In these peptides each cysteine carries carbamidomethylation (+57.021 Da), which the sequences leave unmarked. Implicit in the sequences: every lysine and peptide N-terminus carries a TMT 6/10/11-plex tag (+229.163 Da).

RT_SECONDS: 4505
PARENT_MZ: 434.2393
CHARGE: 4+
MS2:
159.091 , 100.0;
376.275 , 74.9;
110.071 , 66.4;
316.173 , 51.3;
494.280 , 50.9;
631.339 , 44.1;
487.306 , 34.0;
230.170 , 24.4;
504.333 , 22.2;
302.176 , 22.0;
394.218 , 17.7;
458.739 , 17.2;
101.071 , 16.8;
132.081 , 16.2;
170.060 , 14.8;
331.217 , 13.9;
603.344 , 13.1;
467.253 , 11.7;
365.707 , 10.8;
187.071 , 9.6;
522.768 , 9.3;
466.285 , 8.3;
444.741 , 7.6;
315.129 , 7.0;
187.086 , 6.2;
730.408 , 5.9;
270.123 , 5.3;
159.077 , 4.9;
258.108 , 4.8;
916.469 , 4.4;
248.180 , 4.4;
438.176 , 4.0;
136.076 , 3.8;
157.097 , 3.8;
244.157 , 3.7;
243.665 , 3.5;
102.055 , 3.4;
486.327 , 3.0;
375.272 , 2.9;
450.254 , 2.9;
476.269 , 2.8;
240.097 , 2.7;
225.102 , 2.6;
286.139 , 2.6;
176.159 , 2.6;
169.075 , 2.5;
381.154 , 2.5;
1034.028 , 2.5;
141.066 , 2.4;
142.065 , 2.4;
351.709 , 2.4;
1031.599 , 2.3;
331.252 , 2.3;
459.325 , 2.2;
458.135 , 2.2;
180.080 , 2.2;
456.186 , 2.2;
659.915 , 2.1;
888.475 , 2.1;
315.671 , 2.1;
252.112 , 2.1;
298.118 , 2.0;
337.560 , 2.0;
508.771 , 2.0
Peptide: TYHVGEQWQK (very strong, 99%)
Modifications: only the fixed ones
Error: -1.2 ppm
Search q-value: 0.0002
From protein: Fibronectin (Fn1, P11276)
Protein positions: 2391-2400
Observed mass: 1732.928 Da
Labelled peaks: 159.09 [imm. W], 376.28 [y(1)], 110.07 [imm. H], 316.17 [b(3)++], 494.28 [b(2)], 631.34 [b(3)], 487.31 [y(2)-NH3], 230.17 [cleaved tag], 504.33 [y(2)], 394.22 [b(5)++], 458.74 [b(6)++], 101.07 [imm. Q], 331.22 [b(1)], 603.34 [a(3)], 365.71 [b(4)++], 187.07 [int(GE)], 522.77 [b(7)++], 466.29 [a(2)], 315.13 [int(GEQ)], 730.41 [b(4)], 159.08 [int(GE-CO)], 258.11 [int(EQ)], 916.47 [b(6)], 136.08 [imm. Y], 157.10 [int(VG)], 244.16 [y(2)-NH3++], 102.06 [imm. E], 476.27 [b(2)-H2O], 240.10 [int(EQ-H2O)], 286.14 [int(VGE)], 888.48 [a(6)]

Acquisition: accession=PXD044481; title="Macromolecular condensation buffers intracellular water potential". Taxonomy: Mus musculus. Conditions of this sample: material: primary lung fibroblasts; tmt channels: control, hypoosmotic, hyperosmotic, low temperature, high temperature (duplicates) mixed in one run. Enzyme: trypsin. Spectra from Q Exactive, fragmentation method HCD.